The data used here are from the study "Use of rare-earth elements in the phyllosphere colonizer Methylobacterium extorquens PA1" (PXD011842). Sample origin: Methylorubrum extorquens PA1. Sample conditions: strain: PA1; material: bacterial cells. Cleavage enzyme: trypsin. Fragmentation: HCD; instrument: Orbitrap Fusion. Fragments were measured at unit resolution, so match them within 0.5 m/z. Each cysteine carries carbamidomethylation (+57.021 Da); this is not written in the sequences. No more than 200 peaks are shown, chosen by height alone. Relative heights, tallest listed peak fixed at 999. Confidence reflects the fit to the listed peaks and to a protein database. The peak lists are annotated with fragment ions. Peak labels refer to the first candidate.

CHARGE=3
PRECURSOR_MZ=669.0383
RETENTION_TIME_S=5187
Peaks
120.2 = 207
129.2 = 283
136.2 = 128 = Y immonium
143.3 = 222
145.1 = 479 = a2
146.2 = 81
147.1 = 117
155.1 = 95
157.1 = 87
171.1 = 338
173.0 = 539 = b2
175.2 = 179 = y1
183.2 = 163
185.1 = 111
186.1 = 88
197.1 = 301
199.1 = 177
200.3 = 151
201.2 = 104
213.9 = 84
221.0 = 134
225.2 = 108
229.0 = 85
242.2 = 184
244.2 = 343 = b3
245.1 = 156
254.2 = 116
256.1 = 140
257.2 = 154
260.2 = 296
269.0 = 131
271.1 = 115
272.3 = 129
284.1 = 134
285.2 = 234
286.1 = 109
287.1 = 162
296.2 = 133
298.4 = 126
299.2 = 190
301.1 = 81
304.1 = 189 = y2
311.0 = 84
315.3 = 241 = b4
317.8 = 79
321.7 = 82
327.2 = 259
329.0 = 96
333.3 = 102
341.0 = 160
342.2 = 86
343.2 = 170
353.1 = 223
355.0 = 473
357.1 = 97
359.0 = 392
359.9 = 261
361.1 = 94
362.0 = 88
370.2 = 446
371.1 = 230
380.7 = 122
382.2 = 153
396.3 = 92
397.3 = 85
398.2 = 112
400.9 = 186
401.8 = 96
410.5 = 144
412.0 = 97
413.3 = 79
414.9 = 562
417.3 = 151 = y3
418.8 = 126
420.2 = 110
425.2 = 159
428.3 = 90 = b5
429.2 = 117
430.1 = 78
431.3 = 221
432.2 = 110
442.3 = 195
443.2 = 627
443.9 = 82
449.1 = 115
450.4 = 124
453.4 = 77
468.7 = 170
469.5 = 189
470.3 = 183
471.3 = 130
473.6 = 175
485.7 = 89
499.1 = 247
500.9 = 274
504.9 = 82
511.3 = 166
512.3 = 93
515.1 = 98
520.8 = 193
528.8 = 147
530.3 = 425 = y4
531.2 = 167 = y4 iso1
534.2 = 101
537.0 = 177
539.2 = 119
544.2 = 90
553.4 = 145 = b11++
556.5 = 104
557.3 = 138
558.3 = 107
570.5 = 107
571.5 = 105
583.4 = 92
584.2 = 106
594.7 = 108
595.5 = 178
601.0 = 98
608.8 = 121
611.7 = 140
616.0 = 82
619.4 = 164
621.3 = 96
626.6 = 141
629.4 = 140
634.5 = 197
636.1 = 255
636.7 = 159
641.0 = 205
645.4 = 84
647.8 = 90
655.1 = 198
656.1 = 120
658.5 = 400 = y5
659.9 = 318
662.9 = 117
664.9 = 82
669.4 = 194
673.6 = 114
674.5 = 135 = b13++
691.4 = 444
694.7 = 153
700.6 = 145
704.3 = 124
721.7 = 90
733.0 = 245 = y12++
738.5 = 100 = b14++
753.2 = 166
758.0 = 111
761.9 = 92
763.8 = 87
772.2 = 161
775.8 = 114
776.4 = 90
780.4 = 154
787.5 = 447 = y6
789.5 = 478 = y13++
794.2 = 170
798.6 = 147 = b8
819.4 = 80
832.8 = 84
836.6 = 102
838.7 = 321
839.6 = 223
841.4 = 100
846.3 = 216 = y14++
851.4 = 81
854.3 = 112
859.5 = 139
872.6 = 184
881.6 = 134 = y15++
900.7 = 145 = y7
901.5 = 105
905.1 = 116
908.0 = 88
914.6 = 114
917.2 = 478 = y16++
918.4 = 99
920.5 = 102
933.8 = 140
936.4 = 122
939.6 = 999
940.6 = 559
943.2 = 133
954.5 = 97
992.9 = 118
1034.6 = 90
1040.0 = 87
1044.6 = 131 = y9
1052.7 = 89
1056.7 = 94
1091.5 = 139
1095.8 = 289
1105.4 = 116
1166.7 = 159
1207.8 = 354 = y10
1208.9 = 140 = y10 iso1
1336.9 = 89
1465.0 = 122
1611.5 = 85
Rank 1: TAAALIKEYGSLEQLLER (confidence 0.99)
Mods: none | Theoretical neutral mass: 2004.0892 Da | Precursor error: +2.0 ppm | Share of listed intensity explained: 19% | Order taken from the database: T1-A2, K7-E8, G10-S11